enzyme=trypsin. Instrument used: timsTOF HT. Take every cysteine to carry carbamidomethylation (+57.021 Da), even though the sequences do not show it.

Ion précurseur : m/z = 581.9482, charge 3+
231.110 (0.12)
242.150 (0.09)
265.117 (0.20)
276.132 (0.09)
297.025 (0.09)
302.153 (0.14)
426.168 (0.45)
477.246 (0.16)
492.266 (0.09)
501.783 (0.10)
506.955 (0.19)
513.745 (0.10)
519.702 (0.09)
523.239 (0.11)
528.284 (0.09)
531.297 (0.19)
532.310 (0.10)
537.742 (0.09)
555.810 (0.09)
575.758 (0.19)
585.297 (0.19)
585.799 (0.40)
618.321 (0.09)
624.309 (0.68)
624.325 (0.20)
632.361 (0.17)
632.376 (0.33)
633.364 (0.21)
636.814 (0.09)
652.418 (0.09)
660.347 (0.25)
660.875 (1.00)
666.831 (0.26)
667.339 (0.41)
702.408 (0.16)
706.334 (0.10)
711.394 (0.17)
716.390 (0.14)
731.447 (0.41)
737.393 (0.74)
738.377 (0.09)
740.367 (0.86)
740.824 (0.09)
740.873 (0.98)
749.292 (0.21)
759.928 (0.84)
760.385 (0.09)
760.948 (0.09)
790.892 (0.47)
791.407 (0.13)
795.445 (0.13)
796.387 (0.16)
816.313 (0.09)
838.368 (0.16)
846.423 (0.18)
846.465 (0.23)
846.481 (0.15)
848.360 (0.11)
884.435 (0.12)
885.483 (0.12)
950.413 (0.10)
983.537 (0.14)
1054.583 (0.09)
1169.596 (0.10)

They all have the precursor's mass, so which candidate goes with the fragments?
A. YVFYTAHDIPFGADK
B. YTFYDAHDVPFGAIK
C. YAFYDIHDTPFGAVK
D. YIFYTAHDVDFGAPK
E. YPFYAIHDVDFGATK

Answer: B
Matched b and y ion counts: 2 for A, 12 for B, 1 for C, 1 for D and 2 for E.

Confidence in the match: 99%
Ion assignments: 632.38 -> y6 | 731.45 -> y7 | 846.47 -> y8 | 983.54 -> y9 | 492.27 -> y9++ | 1054.58 -> y10 | 1169.60 -> y11 | 585.30 -> y11++ | 666.83 -> y12++ | 740.37 -> y13++ | 790.89 -> y14++ | 265.12 -> b2 | 242.15 -> GAI internal | 276.13 -> FGA internal | 426.17 -> FYD internal | 667.34 -> y12++ 13C | 740.87 -> y13++ 13C